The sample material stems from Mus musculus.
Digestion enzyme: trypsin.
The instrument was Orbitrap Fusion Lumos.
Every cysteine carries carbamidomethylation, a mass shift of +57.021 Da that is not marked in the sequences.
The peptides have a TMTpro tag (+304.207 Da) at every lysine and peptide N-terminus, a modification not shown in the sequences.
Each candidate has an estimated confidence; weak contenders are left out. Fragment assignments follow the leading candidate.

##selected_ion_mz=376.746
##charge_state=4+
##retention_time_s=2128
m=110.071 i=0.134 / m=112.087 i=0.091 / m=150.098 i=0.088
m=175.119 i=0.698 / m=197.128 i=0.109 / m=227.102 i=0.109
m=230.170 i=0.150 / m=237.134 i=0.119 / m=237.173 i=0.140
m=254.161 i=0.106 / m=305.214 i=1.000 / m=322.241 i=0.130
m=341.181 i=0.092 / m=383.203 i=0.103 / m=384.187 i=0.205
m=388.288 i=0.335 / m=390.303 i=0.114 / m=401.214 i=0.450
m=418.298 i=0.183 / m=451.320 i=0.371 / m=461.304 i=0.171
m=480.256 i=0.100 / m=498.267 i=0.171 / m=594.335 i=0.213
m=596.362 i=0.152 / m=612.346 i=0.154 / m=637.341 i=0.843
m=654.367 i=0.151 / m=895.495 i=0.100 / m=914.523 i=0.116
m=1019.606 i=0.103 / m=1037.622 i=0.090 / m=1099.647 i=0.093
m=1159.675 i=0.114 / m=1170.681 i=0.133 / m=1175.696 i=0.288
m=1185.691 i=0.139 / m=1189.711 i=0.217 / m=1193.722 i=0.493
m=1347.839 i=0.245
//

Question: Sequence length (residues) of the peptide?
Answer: Its length is 7 residues.

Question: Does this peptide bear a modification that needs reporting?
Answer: Nope.

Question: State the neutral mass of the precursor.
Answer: 1502.955 Da, i.e. (m/z − 1.00728) × 4.

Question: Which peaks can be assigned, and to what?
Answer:
immonium R-NH3	112.087
y1	175.119
intact tag	305.214
y3-H2O	383.203
y3-NH3	384.187
a1	390.303
y3	401.214
b1	418.298
int(PRPE)	480.256
y5-NH3	637.341
y5	654.367

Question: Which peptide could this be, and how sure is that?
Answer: IKPRPER
Probability: 98%

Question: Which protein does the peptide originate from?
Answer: RNA polymerase II subunit A C-terminal domain phosphatase SSU72 (Ssu72, Q9CY97), residues 91 to 97.